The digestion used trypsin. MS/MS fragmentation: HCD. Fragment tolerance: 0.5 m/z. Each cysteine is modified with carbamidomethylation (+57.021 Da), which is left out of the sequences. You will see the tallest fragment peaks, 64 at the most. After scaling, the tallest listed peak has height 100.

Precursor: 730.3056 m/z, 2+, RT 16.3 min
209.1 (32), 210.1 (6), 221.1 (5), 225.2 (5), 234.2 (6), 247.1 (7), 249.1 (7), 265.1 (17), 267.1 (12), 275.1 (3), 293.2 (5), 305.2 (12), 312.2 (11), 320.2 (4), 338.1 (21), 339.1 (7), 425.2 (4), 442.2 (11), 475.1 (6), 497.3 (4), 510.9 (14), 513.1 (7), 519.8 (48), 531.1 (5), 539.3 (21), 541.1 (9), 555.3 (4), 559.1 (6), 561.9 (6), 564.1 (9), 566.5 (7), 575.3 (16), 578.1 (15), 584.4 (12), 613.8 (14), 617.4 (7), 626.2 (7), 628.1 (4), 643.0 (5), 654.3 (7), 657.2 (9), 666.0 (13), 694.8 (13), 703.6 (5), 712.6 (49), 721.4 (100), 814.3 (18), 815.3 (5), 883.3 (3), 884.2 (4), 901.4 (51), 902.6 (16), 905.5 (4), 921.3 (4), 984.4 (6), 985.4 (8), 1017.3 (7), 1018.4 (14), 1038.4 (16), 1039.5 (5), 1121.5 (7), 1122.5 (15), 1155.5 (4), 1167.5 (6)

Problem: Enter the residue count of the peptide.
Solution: A total of 11 residues.

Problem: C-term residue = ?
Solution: Arginine [R].

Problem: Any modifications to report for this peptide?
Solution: No reportable modification.

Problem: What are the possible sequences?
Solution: EYEHSCDNLHR
Probability correct: 0.99

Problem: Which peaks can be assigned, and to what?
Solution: 265.1: a2, 275.1: b2-H2O, 293.2: b2, 312.2: y2, 425.2: y3, 442.2: y7-H2O 2+, 510.9: y8-H2O 2+, 519.8: y8 2+, 531.1: a4, 539.3: y4, 541.1: b4-H2O, 559.1: b4, 584.4: y9 2+, 654.3: y5, 666.0: y10 2+, 721.4: precursor-H2O 2+, 814.3: y6, 815.3: y6 isotope, 883.3: y7-H2O, 884.2: y7-NH3, 901.4: y7, 921.3: b7, 1017.3: b8-H2O, 1038.4: y8, 1039.5: y8 isotope, 1167.5: y9

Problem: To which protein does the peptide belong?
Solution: UPF0111 protein YkaA (ykaA, O34454), residues 147 to 157.

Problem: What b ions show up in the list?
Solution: b2, b4 and b7.

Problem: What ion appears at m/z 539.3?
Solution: m/z 539.3 is y4: the last 4 residues (NLHR), charge 1+.

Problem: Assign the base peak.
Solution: m/z: 721.4 | Ion: precursor-H2O 2+ | Description: the whole peptide after loss of water